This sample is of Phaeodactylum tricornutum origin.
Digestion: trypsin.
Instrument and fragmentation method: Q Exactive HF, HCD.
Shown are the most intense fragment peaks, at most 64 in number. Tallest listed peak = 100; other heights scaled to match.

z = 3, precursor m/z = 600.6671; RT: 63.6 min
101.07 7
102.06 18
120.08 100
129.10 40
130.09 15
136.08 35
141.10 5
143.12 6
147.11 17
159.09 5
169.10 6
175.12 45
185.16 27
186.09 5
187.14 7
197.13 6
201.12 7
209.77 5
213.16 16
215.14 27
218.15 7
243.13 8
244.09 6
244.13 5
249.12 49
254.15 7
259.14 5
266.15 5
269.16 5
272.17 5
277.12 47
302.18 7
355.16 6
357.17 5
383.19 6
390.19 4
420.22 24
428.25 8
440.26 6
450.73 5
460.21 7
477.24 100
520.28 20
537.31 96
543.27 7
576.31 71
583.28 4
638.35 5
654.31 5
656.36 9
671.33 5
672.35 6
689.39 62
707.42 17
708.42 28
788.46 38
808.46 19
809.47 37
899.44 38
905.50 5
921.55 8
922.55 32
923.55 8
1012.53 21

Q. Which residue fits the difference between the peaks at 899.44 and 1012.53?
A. Between the peaks lies a gap of 113.09, matching leucine or isoleucine (L/I), for which the residue mass is 113.08.

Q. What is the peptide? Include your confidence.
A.
- LDKADINEIVLVGGSTR [99%]

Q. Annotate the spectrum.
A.
y_1	175.12
y_4	420.22
y_5	477.24
y_6	576.31
y_7	689.39
y_8	788.46
b_4	428.25
b_5	543.27
b_6	656.36
b_8	899.44
b_9	1012.53
y_2-NH3	259.14
y_5-NH3	460.21
b_6-H2O	638.35
a_2	201.12
internal INE	357.17
imm(E)	102.06

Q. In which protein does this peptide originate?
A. Chaperone protein dnaK (dnaK, A0T0H7), residues 324 to 340.